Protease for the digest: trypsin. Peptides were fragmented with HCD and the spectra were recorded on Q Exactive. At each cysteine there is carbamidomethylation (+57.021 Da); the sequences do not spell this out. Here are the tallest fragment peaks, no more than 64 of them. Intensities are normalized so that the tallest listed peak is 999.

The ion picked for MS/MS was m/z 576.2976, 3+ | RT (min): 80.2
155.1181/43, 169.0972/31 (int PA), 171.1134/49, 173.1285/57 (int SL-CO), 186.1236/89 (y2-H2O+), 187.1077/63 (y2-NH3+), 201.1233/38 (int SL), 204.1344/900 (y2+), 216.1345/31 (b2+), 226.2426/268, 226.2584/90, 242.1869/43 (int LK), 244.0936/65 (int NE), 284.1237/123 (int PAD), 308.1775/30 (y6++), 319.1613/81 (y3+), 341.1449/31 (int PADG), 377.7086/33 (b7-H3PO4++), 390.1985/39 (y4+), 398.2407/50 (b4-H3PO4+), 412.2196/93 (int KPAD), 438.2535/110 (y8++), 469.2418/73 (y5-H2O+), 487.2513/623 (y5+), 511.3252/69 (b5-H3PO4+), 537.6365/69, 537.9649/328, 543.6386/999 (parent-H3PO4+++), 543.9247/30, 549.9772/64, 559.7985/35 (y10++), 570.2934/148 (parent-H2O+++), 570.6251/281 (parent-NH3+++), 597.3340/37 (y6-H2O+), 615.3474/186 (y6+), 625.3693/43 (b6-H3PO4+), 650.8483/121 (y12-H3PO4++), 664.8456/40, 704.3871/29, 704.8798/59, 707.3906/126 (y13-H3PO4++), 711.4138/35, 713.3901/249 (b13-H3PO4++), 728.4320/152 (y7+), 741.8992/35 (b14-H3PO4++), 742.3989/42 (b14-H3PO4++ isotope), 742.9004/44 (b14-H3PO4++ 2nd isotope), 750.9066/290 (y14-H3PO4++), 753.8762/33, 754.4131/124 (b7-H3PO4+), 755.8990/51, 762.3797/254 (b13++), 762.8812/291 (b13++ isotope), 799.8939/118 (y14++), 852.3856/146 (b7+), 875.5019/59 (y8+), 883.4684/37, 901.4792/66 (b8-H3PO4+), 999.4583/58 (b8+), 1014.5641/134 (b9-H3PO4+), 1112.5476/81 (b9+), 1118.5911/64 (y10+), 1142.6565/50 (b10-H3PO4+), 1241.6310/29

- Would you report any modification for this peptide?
  Yes. Reportable: phosphorylation on S4.

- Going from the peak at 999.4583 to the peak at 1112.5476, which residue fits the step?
  The two peaks differ by 113.0893; this matches leucine or isoleucine (L/I), residue mass 113.0841.

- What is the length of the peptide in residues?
  A total of 15 residues.

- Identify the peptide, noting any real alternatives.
  KSLS(+79.97)INEFLKPADGK (0.99)

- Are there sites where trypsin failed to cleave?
  1 in total, after K1.